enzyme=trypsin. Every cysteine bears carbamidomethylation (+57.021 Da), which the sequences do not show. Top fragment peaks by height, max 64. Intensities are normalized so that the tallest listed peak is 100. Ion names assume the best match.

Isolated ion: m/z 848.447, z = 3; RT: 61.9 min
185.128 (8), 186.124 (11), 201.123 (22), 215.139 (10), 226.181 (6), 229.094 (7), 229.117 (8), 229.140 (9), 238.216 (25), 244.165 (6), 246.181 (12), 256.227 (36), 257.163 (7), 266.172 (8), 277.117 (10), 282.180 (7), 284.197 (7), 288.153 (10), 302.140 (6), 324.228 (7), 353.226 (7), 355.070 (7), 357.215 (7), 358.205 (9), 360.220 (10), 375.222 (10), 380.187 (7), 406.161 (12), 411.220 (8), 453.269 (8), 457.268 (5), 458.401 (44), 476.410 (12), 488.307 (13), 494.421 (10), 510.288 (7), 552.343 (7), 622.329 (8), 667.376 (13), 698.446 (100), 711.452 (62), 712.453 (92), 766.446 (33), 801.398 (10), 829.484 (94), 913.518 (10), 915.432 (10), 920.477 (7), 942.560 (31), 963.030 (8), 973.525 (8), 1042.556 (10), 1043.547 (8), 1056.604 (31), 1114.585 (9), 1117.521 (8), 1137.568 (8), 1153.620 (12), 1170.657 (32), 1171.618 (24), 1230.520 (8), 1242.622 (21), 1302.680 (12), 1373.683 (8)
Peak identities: 246.181: y2, 375.222: y3, 488.307: y4, 698.446: y6, 829.484: y7, 942.560: y8, 1056.604: y9, 1170.657: y10, 257.163: b3, 667.376: b7, 766.446: b8, 913.518: b9, 457.268: b9^2, 1042.556: b10, 1171.618: b11, 1242.622: b12, 1373.683: b13, 801.398: b15^2, 357.215: y3-H2O, 1153.620: y10-NH3, 185.128: AI internal, 186.124: GK internal, 201.123: EV-CO internal, 229.094: NN internal, 229.117: EV internal, 277.117: FE internal, 282.180: PAI internal, 324.228: PLL internal, 406.161: FEE internal, 453.269: PLLE internal, 552.343: PLLEV internal
Best candidate: AGKPAIEVFEEAMNNIMPLLEVK
Reliability: 99%
Mods: none
Elemental formula: C114H187N27O34S2
Monoisotopic mass: 2542.3175 Da
Bonds covered: 15 of 22
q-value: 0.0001
Precursor neutral mass: 2542.319 Da